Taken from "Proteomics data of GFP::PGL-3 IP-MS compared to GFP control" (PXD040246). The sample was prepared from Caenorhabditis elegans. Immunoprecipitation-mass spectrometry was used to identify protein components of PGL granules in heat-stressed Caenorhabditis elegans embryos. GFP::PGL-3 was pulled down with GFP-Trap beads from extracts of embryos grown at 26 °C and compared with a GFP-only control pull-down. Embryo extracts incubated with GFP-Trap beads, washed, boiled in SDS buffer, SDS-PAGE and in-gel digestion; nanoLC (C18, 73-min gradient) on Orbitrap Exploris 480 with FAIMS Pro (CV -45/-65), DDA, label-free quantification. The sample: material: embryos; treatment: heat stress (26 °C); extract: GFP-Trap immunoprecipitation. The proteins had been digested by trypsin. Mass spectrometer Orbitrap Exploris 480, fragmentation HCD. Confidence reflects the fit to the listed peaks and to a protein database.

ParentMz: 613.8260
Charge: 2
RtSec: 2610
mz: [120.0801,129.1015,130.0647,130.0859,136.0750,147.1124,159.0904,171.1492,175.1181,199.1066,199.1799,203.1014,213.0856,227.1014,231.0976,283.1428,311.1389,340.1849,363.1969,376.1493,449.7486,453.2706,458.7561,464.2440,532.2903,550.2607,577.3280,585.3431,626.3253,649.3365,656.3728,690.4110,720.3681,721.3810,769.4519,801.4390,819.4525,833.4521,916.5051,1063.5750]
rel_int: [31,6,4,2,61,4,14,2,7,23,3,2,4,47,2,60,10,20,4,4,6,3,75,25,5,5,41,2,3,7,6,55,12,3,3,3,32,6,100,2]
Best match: YFPEIITTSR (firm, 99%)
PTMs: none
Theoretical neutral mass: 1225.6343 Da
Share of listed intensity explained: 87%
Bonds covered: 8 of 9
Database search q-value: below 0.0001
Protein: Isochorismatase domain-containing protein 1 (marb-1, Q20062)
Position in protein: 32-41
Precursor neutral mass: 1225.637 Da
What each peak is: imm F at 120.0801, imm Y at 136.0750, y1 at 175.1181, int(PE-CO) at 199.1066, int(TT) at 203.1014, int(PE) at 227.1014, a2 at 283.1428, b2 at 311.1389, int(PEI) at 340.1849, y3 at 363.1969, y8-H2O++ at 449.7486, int(PEII) at 453.2706, y8++ at 458.7561, y4 at 464.2440, y9++ at 532.2903, y5 at 577.3280, y6 at 690.4110, y7-H2O at 801.4390, y7 at 819.4525, y8 at 916.5051, y9 at 1063.5750